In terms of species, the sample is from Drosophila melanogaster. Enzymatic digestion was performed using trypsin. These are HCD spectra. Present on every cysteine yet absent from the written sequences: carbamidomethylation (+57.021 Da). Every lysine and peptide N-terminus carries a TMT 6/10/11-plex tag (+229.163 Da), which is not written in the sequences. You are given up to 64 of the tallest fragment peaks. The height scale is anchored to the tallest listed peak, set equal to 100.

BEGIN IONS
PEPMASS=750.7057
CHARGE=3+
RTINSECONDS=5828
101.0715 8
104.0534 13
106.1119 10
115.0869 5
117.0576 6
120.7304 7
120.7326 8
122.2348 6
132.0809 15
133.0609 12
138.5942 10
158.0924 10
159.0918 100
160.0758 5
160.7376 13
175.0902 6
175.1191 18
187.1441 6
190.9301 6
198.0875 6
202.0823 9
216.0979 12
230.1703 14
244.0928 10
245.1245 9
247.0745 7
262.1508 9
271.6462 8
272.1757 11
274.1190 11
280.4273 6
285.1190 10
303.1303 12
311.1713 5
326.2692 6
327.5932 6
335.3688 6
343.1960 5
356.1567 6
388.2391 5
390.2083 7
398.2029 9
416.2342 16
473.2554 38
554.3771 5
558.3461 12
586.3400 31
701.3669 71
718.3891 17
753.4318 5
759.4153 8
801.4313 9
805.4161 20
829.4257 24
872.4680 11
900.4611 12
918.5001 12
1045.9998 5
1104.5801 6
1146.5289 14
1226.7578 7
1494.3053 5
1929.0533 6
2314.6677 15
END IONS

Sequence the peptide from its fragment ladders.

Converting the precursor at m/z 750.7057 (3+) to neutral mass gives 2249.095 Da.

y fragments, read from the C-terminus, starting with one water and one proton (19.018):
y1 175.1191: +156.1013 = R
y2 262.1508: +87.0317 = S
y3 390.2083: +128.0575 = Q
y? 718.3891: +328.1808 = residues left unassigned
y? 805.4161: +87.0270 = S
y? 918.5001: +113.0840 = L/I
y? 1104.5801: +186.0800 = W
Step from the last y ion to MH+: 1145.52 = residues left unassigned

Stepping through the b ions from the N-terminus, beginning from a proton (1.007):
b? 416.2342: +415.2269 = a gap that fits W, or A + D, or E + G, after taking off the terminal +229.16 (order open)
b? 473.2554: +57.0212 = G
b? 586.3400: +113.0846 = L/I
b? 701.3669: +115.0269 = D
b? 829.4257: +128.0588 = Q
b? 900.4611: +71.0354 = A
b? 1146.5289: +246.0678 = a gap that fits D + M (order open)

Sequence with mass gaps: <415.2269>GLDQA<246.0678>WLS<328.1808>QSR. Any L could be I.

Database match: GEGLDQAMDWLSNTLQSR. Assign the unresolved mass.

[TMT6plex]-GE weighs 415.227, for the gap of 415.2269.
MD weighs 246.067, for the gap of 246.0678.
NTL weighs 328.175, for the gap of 328.1808.
Peptide mass: 2249.095 Da (calculated).

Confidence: near certain
Fragment ions: 175.1191 = y1; 262.1508 = y2; 390.2083 = y3; 718.3891 = y6; 805.4161 = y7; 918.5001 = y8; 1104.5801 = y9; 416.2342 = b2; 473.2554 = b3; 586.3400 = b4; 701.3669 = b5; 829.4257 = b6; 900.4611 = b7; 1146.5289 = b9; 158.0924 = y1-NH3; 245.1245 = y2-NH3; 388.2391 = a2; 558.3461 = a4; 801.4313 = a6; 872.4680 = a7; 198.0875 = NT-H2O internal; 202.0823 = SN internal; 216.0979 = NT internal; 244.0928 = DQ internal; 247.0745 = MD internal; 285.1190 = SNT-H2O internal; 303.1303 = SNT internal; 343.1960 = TLQ internal; 101.0715 = imm. Q; 104.0534 = imm. M; 159.0918 = imm. W; 230.1703 = intact tag